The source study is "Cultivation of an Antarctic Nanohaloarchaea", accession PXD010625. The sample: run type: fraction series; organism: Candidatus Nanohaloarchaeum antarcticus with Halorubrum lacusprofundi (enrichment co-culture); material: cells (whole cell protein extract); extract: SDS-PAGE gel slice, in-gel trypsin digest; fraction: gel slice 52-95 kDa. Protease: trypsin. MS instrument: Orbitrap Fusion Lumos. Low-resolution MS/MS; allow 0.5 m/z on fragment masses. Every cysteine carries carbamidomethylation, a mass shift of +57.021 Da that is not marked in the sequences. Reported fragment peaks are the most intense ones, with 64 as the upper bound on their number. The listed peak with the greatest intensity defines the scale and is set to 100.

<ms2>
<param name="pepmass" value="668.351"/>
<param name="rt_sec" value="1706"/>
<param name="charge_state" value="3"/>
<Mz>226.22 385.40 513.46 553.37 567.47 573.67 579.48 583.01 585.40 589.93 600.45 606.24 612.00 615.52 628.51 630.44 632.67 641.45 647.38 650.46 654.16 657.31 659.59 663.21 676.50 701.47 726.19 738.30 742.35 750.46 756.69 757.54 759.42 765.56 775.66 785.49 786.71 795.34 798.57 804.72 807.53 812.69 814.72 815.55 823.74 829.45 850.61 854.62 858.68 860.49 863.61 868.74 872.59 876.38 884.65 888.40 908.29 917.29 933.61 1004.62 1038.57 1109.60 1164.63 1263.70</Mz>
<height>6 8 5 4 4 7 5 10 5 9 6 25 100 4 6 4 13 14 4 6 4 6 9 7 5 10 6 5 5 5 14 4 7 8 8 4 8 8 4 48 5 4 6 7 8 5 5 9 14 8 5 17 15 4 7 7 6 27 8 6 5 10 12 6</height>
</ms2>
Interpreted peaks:
y3 +PLR 385.40
y4 +K 513.46
y5 +Y 676.50
y7 +EQ 933.61
y8 +A 1004.62
y9 +C 1164.63
y9^2 583.01
y10 +V 1263.70
y10^2 632.67
y15^2 868.74
y16^2 +P 917.29
y16^3 612.00
b7 641.45
b12^2 600.45
b16^2 858.68
y14^2 or y6 804.72
Candidates, best first:
1. AVPQGTSVVCAEQYKPLR (confident)
Elemental formula: C87H143N25O27S
Backbone bonds with an ion: 12 of 17
Precursor neutral mass: 2002.031 Da
Residues the ladder does not order: A1-V2, Q4-S7, L17-R18